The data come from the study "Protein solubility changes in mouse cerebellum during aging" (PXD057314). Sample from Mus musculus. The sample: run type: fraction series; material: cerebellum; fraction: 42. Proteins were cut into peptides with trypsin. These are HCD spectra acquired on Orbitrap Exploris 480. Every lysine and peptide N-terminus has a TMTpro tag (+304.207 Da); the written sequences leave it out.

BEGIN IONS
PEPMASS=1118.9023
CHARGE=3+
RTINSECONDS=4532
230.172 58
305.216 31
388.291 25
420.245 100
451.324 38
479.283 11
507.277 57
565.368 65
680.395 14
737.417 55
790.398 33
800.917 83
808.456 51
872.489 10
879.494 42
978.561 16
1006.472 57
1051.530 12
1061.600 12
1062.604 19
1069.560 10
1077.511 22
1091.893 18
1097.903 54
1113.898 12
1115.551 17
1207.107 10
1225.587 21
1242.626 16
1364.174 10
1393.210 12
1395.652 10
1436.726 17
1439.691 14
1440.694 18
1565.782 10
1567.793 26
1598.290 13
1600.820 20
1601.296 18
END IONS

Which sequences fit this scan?
DSPGETDAFGNSEGKEM[+15.9949]VAAGDNK
ID confidence: 0.99
Alternatives: none in contention

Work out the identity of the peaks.
ion	m/z
y1	451.324
y2	565.368
y3	680.395
y4	737.417
y5	808.456
y6	879.494
y7	978.561
y11(2+)	872.489
b1	420.245
b2	507.277
b5	790.398
b7	1006.472
b8	1077.511
b11	1395.652
b16(2+)	1115.551
y8-64	1061.600
a2	479.283
cleaved tag	305.216

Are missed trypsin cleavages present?
Uncut after K15; total 1.